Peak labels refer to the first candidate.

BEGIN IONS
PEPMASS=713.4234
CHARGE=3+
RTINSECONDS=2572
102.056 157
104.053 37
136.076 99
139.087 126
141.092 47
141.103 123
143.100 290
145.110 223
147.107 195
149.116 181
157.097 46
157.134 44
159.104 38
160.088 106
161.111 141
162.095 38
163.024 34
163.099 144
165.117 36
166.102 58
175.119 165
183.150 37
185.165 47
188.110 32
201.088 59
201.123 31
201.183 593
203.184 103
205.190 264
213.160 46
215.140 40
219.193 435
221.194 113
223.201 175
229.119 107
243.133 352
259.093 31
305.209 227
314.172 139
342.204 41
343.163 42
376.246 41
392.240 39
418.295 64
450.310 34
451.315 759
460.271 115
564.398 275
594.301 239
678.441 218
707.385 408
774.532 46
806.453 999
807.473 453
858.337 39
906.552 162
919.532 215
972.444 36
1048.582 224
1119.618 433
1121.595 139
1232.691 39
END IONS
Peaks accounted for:
451.315 y1 +K[iTRAQ8plex]
564.398 y2 +L
678.441 y3 +N
807.473 y4 +E
906.552 y5 +V
392.240 b1 +[iTRAQ8plex]-S
594.301 b3 +SD
707.385 b4 +L
806.453 b5 +V
919.532 b6 +L
1048.582 b7 +E
1119.618 b8 +A
1232.691 b9 +I
185.165 internal-LV-28
201.088 internal-EA
201.123 internal-DL-28
213.160 internal-LV
215.140 internal-LE-28
229.119 internal-DL
243.133 internal-LE
102.056 immonium E
305.209 cleaved tag
Peptide: [iTRAQ8plex]-SSDLVLEAIVENLK[iTRAQ8plex] (confidence 99%)
PTMs: an iTRAQ 8-plex tag on the N-terminus and an iTRAQ 8-plex tag on K14; Elemental formula: C81[13C]14H164N22[15N]2O30; Precursor error: +1.3 ppm; Share of listed intensity explained: 54%; Protein match: Hydroxyacyl-coenzyme A dehydrogenase, mitochondrial (A0A3Q1EVG4); Residues: 107-120; Measured neutral mass: 2137.248 Da; Residues whose order the peaks leave open: S2-D3

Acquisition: Organism: Acanthochromis polyacanthus. Experimental condition: material: whole brain; time: juvenile, 5 weeks old; extract: protein, tryptic peptides, SCX fractionated; mixed channels: control and elevated CO2 (short-term, long-term, inter-generational) for sensitive and tolerant parental phenotypes. Digestion: trypsin. Which instrument? Q Exactive HF.